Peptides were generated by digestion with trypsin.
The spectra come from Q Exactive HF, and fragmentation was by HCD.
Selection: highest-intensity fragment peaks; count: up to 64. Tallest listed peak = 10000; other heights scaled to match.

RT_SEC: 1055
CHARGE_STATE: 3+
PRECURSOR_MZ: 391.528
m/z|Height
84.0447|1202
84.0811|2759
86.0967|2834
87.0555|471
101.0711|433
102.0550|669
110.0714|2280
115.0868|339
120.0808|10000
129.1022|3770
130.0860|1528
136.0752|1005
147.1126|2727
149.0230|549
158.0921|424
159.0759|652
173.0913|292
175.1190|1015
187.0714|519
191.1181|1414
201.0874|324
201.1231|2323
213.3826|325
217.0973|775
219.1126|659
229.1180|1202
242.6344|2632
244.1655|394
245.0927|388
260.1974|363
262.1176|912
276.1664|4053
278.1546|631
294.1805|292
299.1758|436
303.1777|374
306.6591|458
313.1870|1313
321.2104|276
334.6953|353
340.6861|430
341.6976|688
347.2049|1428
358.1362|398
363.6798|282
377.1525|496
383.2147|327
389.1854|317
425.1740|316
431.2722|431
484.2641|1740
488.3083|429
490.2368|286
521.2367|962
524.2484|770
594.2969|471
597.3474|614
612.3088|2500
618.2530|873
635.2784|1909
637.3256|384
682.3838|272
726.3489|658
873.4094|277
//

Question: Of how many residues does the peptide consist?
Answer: Number of residues: 11.

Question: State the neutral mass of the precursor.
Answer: 1171.562 Da, found by subtracting 1.00728 from the m/z and multiplying the difference by 3.

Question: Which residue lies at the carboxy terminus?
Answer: K, lysine.

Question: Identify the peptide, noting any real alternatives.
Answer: {"VEAFNPGHSSK": "99%"}

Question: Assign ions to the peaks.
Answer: [(84.0447, "imm. E-H2O"), (84.0811, "imm. K-NH3"), (87.0555, "imm. N"), (102.0550, "imm. E"), (110.0714, "imm. H"), (120.0808, "imm. F"), (129.1022, "y1-H2O"), (130.0860, "y1-NH3"), (147.1126, "y1"), (201.1231, "a2"), (229.1180, "b2"), (306.6591, "y6^2+"), (363.6798, "y7^2+"), (594.2969, "y6-H2O"), (612.3088, "y6"), (726.3489, "y7")]

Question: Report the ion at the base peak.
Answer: mz=120.0808; ion=imm. F; description=the immonium ion of phenylalanine

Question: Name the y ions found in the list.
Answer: y1, y6 and y7.

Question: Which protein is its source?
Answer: Cystathionine beta-synthase (SAMN05192540_2633, A0A1H4QP09, Maribacter dokdonensis), residues 38 to 48 (shared; other genes: 2).